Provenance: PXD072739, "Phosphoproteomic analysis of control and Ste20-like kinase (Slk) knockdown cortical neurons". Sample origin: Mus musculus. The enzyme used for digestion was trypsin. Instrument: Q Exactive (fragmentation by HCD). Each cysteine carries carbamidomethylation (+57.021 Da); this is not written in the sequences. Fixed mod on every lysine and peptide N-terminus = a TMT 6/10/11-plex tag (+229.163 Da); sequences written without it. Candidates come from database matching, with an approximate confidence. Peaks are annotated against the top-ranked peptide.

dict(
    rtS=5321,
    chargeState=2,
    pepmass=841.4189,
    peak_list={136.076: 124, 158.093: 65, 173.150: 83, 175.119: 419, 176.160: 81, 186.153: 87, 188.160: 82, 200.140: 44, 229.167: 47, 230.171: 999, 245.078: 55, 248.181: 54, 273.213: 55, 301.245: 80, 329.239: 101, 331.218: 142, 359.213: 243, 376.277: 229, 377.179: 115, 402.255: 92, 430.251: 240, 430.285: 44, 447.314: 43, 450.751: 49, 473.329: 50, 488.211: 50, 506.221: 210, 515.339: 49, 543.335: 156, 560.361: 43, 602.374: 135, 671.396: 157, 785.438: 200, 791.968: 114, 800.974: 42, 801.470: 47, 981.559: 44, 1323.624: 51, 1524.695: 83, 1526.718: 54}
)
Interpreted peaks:
- 136.076: imm. Y
- 158.093: y1-NH3
- 175.119: y1
- 230.171: intact tag
- 245.078: int. DQ[Deamidated]
- 331.218: a1
- 359.213: b1
- 377.179: y3
- 402.255: a2
- 430.251: b2
- 488.211: y4-H2O
- 506.221: y4
- 515.339: a3
- 543.335: b3
- 671.396: b4
- 785.438: b5
- 1323.624: y11
Candidate peptides: {"EALQNIYDQ[Deamidated]SDR": 0.99}
PTMs: deamidation on Q9 | Theoretical neutral mass: 1680.8158 Da | Mass error: +4.4 ppm | Organism: Mus musculus